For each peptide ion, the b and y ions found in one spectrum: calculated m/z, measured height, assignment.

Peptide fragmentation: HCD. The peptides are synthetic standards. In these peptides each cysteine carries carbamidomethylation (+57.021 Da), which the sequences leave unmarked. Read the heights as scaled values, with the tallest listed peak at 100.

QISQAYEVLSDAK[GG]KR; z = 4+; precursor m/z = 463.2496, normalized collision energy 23
175.119 1 y1
242.150 2 b2
308.698 1 y4(2+)
311.182 2 y7(3+)
329.182 2 b3
344.205 2 y8(3+)
366.212 2 y5(2+)
409.728 17 y6(2+)
441.574 9 y10(3+)
457.241 13 b4
466.270 55 y7(2+)
515.804 69 y8(2+)
528.278 45 b5
536.950 3 y13(3+)
580.325 100 y9(2+)
661.857 24 y10(2+)
691.341 5 b6
697.375 7 y11(2+)
818.448 5 y6
820.384 7 b7
931.532 2 y7

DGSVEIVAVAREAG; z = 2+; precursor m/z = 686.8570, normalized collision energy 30
147.076 2 y2
173.056 5 b2
260.088 30 b3
359.156 11 b4
432.220 15 y4
488.199 34 b5
503.257 39 y5
601.283 12 b6
602.326 36 y6
613.822 2 b12(2+)
673.363 82 y7
700.351 5 b7
771.388 5 b8
772.431 100 y8
870.457 3 b9
885.515 53 y9
1014.558 56 y10
1097.595 4 b11
1113.626 7 y11

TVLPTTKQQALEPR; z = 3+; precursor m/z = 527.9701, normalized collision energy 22
201.123 33 b2
272.172 2 y2
314.207 13 b3
514.298 2 y4
535.801 1 y9(2+)
585.336 2 y5
586.325 4 y10(2+)
634.852 100 y11(2+)
691.394 41 y12(2+)

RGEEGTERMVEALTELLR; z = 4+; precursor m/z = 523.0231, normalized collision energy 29
175.119 7 y1
288.203 8 y2
316.192 9 y5(2+)
401.287 21 y3
458.218 3 b8(2+)
472.215 1 b4
520.588 7 b14(3+)
523.738 5 b9(2+)
530.330 26 y4
573.272 8 b10(2+)
631.377 49 y5
637.793 45 b11(2+)
673.312 100 b12(2+)
729.854 41 b13(2+)
744.461 4 y6
780.378 7 b14(2+)
815.499 2 y7
844.899 7 b15(2+)

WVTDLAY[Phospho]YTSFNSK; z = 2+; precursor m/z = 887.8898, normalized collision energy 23
147.113 8 y1
286.155 40 b2
502.230 10 b4
615.314 33 b5
637.279 10 y10(2+)
683.336 15 y6
686.351 11 b6
745.316 41 y12(2+)
846.399 18 y7
1089.429 58 y8
1160.466 100 y9
1273.550 32 y10
1388.577 14 y11
1489.625 74 y12

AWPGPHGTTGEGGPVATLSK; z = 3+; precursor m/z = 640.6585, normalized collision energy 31
147.113 4 y1
234.145 10 y2
258.124 22 b2
347.229 4 y3
358.221 14 y7(2+)
386.732 4 y8(2+)
448.277 7 y4
519.314 11 y5
618.382 6 y6
706.362 7 y15(2+)
715.435 9 y7
754.889 10 y16(2+)
772.456 4 y8
783.400 6 y17(2+)
829.478 10 y9
831.926 100 y18(2+)
1015.542 5 y11
1116.589 5 y12
1217.637 1 y13
1274.659 6 y14

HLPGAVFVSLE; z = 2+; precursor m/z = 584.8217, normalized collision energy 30
148.060 46 y1
251.150 29 b2
261.145 43 y2
348.177 12 y3
361.703 37 b7(2+)
411.237 16 b8(2+)
447.245 7 y4
454.753 14 b9(2+)
476.262 15 b5
575.330 100 b6
722.398 79 b7
821.467 40 b8
908.499 35 b9
1021.583 5 b10

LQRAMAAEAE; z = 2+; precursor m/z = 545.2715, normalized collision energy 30
148.060 52 y1
219.098 56 y2
242.150 2 b2
336.187 4 b6(2+)
348.140 2 y3
371.705 7 b7(2+)
436.226 18 b8(2+)
469.288 3 b4
471.745 4 b9(2+)
600.329 14 b5
671.366 22 b6
742.403 42 b7
848.393 4 y8
871.445 100 b8
942.483 33 b9

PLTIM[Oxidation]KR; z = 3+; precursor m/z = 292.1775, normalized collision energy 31
152.111 12 y2(2+)
175.119 100 y1
211.144 35 b2
225.628 3 y3(2+)
282.170 9 y4(2+)
303.214 45 y2
312.192 32 b3
332.694 16 y5(2+)
389.236 8 y6(2+)
450.249 32 y3
563.333 24 y4
664.381 27 y5

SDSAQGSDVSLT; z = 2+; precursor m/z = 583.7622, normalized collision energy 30
120.066 100 y1
203.066 37 b2
233.150 35 y2
290.098 35 b3
361.135 13 b4
489.194 25 b5
546.215 9 b6
633.247 10 b7
748.274 29 b8
847.343 14 b9
934.375 20 b10